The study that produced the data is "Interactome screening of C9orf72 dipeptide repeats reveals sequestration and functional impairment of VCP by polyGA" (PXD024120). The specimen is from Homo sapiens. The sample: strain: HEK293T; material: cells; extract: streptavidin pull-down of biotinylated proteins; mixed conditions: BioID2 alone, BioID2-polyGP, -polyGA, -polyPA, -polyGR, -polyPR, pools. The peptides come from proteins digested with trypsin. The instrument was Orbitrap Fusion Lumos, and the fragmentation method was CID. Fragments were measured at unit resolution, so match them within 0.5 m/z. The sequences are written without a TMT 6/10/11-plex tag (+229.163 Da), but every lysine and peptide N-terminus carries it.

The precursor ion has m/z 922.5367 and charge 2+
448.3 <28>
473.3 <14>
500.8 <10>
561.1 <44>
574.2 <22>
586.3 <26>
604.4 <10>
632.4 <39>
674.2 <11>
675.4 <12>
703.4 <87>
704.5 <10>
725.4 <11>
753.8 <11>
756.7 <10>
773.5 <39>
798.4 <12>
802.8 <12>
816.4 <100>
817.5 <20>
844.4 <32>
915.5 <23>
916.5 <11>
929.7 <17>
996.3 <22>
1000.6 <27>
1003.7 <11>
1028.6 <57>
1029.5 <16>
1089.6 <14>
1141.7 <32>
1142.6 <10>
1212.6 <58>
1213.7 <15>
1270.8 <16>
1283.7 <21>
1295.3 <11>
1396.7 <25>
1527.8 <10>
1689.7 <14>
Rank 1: SMLAALIAAQATALNR (confident, 99%)
Error: +2.0 ppm
Share of listed intensity explained: 83%
Organism: Homo sapiens
Peak annotations: 448.3 b(2); 473.3 y(4); 561.1 b(3); 574.2 y(5); 604.4 a(4); 632.4 b(4); 675.4 a(5); 703.4 b(5); 704.5 b(5) iso1; 773.5 y(7); 798.4 b(6)-H2O; 816.4 b(6); 817.5 b(6) iso1; 844.4 y(8); 915.5 y(9); 916.5 y(9) iso1; 929.7 b(7); 1000.6 b(8); 1028.6 y(10); 1029.5 y(10) iso1; 1141.7 y(11); 1142.6 y(11) iso1; 1212.6 y(12); 1213.7 y(12) iso1; 1270.8 b(11); 1283.7 y(13); 1396.7 y(14); 1527.8 y(15)